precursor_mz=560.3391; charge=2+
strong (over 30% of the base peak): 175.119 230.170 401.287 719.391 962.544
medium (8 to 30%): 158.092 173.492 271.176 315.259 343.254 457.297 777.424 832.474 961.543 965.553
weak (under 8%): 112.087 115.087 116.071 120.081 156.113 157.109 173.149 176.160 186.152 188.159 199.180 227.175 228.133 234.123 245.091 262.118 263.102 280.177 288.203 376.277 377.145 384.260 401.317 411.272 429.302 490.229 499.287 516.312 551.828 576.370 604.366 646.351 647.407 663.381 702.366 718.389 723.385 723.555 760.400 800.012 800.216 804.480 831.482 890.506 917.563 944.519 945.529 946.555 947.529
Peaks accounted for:
- 112.09: R-NH3 immonium
- 120.08: F immonium
- 157.11: y1-H2O
- 158.09: y1-NH3
- 175.12: y1
- 199.18: LL-CO internal
- 227.18: LL internal
- 230.17: intact tag
- 234.12: NF-CO internal
- 262.12: NF internal
- 263.10: FD internal
- 271.18: y2-NH3
- 288.20: y2
- 315.26: a1
- 343.25: b1
- 377.15: NFD internal
- 384.26: y3-NH3
- 401.29: y3
- 429.30: a2
- 457.30: b2
- 490.23: NFDL internal
- 499.29: y4-NH3
- 516.31: y4
- 551.83: prec-NH3(2+)
- 576.37: a3
- 604.37: b3
- 646.35: y5-NH3
- 663.38: y5
- 702.37: b4-NH3
- 719.39: b4
- 760.40: y6-NH3
- 777.42: y6
- 804.48: a5
- 832.47: b5
Best hit: [+229.1629]-LNFDLLR - 99%
Modifications: a TMT 6/10/11-plex tag on the N-terminus | Formula: C49[13C]4H87N12[15N]O13 | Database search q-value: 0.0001 | Stretches of unproven order: none

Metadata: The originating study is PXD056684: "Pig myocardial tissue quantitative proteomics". The sample is from Sus scrofa domesticus. Experimental condition: strain: Large White; material: myocardial tissue. Proteins were proteolysed with trypsin. The spectra come from Orbitrap Fusion, and fragmentation was by HCD.